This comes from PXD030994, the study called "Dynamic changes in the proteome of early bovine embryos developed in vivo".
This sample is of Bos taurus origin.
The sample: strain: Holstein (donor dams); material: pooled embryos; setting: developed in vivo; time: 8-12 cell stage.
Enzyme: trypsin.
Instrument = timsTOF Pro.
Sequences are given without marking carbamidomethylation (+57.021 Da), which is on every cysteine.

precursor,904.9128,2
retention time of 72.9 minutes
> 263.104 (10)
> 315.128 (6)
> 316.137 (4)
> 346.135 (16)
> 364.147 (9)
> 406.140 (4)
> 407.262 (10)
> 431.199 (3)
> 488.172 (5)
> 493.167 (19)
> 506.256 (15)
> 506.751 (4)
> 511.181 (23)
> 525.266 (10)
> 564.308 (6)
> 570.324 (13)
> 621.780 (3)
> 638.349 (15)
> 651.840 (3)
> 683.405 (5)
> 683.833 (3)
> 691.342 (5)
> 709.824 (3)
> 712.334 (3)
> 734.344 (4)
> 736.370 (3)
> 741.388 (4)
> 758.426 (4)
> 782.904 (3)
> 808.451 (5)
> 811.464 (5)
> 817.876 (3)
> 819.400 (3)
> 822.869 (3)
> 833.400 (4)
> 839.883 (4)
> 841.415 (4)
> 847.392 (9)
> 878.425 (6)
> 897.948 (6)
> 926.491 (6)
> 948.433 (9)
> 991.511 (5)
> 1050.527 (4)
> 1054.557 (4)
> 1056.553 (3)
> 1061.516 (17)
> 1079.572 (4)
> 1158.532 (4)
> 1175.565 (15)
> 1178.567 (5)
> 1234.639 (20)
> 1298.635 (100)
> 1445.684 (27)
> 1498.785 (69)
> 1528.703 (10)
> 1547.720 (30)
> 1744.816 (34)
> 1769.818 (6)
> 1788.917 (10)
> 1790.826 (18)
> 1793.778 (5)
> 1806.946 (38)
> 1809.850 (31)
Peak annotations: 407.262: y3, 570.324: y4, 683.405: y5, 811.464: y6, 926.491: y7, 1054.557: y8, 1298.635: y10, 847.392: y13^2, 263.104: b2, 364.147: b3, 511.181: b4, 1234.639: y10-CH4SO, 1528.703: y12-H2O, 346.135: b3-H2O, 493.167: b4-H2O
First choice: DFTM(ox)PM(ox)QDQLYFIK 99%
Modifications: oxidation on M4 and oxidation on M6
Precursor mass error: -2.8 ppm
Matched intensity: 35%
Backbone bonds with an ion: 10 of 13
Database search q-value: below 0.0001
Protein: Ovarian and testicular apolipoprotein N (ApoN, Q68RU0)
Position in protein: 223-236
Protein's organism: Bos taurus
Residues whose order the peaks leave open: P5-M6, F12-K14